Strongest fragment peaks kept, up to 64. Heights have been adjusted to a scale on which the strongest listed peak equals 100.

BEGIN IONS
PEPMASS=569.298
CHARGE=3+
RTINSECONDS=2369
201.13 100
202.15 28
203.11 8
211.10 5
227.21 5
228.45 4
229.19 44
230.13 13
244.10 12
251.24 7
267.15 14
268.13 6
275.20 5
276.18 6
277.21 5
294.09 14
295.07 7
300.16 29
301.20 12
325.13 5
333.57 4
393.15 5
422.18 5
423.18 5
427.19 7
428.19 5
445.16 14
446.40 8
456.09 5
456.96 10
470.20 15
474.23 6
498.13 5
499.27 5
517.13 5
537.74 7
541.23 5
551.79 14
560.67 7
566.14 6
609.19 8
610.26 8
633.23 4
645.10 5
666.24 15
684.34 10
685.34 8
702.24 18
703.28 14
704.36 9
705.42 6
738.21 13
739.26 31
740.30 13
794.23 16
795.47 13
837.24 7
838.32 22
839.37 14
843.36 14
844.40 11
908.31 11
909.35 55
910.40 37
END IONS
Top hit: IHADEIDPLGGAELAGK, 0.90
Modifications: none | Elemental formula: C74H120N20O26 | Explained intensity: 10% | Bond coverage: 5 of 16 | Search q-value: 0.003 | Protein match: Imidazolonepropionase (hutI, P42084) | Protein positions: 248-264 | Species: Bacillus subtilis | Residues whose order the peaks leave open: I1-H2, A3-E5, I6-D7, P8-L9, G10-L14, A15-K17
Fragment matches:
  702.24 y8
  794.23 b7
  294.09 a3
  456.96 y10^2
  251.24 b2
  566.14 b5
  275.20 y3
  499.27 y5-18

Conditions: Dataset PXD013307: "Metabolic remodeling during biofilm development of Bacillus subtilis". Biological source: Bacillus subtilis subsp. subtilis NCIB 3610 = ATCC 6051 = DSM 10. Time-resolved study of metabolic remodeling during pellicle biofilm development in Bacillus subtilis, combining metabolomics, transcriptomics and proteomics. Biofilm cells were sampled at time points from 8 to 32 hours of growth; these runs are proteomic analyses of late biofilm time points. Conditions of this sample: strain: NCIB 3610; material: pellicle biofilm cells; time: 28 h. The protein sample was treated with trypsin for digestion. The spectra were recorded with HCD fragmentation. Fragment m/z values are accurate only to about 0.5.